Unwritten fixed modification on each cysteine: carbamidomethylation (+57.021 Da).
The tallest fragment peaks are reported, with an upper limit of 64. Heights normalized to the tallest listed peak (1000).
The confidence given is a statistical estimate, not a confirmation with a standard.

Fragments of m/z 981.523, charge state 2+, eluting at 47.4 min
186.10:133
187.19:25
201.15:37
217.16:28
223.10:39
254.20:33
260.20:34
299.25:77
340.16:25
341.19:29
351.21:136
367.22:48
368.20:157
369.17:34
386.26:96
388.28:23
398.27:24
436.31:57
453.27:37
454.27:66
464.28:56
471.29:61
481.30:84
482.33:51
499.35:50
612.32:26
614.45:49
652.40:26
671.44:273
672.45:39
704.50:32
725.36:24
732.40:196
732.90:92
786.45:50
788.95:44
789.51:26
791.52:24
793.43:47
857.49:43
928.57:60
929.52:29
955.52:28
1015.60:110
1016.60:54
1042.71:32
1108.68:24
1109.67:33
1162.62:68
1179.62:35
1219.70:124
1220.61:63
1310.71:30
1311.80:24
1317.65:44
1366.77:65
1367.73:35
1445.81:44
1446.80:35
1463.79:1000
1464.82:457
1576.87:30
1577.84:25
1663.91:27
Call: GQLSLPFGFSAADGPGSIIK (99%)
Mods: none; Elemental formula: C90H140N22O27; Share of listed intensity explained: 70%; Protein: Uncharacterized protein (Nmar_1712, A9A2T1); Location: 85-104; Organism: Nitrosopumilus maritimus; Neutral mass: 1961.031 Da; Order taken from the database: G1-Q2, P15-I18, I19-K20
Annotation:
186.10: b2
260.20: y2
299.25: b3
368.20: b4-H2O
386.26: b4
471.29: a5
481.30: b5-H2O
614.45: y6
671.44: y7
672.45: y7 M+1
725.36: b7-H2O
732.40: y15++
786.45: y8
788.95: y16++
857.49: y9
928.57: y10
1015.60: y11
1162.62: y12
1219.70: y13
1220.61: y13 M+1
1366.77: y14
1367.73: y14 M+1
1463.79: y15
1464.82: y15 M+1
1576.87: y16
1577.84: y16 M+1
1663.91: y17

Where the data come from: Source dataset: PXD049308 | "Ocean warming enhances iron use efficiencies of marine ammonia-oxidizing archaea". The material is from Nitrosopumilus maritimus SCM1. Conditions of this sample: strain: SCM1; material: whole cells; medium: trace metal clean medium with 1 mM ammonia. Digestion was done with trypsin. MS instrument: Orbitrap Fusion. Fragments were measured at unit resolution, so match them within 0.5 m/z.